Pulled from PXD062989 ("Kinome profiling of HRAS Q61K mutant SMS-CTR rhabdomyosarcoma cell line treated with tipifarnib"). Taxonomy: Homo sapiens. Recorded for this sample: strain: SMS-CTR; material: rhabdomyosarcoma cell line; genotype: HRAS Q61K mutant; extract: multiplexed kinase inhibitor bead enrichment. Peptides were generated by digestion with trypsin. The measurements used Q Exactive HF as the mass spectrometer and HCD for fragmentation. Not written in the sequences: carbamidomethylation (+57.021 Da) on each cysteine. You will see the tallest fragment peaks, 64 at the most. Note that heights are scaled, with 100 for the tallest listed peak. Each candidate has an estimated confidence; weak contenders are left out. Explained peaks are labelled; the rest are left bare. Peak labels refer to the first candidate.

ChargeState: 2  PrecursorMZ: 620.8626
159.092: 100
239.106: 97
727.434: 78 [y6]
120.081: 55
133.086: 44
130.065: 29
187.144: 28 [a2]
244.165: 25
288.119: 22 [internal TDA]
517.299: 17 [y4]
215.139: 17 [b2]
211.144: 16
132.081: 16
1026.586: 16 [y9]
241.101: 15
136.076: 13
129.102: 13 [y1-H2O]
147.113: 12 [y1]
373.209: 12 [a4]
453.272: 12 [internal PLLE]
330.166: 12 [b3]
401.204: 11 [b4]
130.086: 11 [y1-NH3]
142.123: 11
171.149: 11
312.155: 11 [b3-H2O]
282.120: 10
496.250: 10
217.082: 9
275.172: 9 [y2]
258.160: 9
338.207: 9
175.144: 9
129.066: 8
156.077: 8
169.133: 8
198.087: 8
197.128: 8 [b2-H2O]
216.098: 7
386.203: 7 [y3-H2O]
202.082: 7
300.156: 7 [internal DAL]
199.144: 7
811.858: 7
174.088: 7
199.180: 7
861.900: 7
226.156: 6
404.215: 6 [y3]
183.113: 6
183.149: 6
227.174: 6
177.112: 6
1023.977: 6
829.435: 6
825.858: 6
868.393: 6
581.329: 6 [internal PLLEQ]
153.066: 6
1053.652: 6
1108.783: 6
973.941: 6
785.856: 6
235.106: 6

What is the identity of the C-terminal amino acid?
Lysine, i.e. K.

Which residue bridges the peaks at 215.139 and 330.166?
With a residue mass of 115.027, aspartate (D) matches the gap of 115.027.

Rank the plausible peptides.
LTDALPLLEQK (prob. 0.99)

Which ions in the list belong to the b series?
b2, b3 and b4.

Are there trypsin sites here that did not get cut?
Missed cleavages: none.

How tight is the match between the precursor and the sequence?
Theoretical m/z = 620.8610, thus error = +2.6 ppm.

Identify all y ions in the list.
y1, y2, y3, y4, y6 and y9.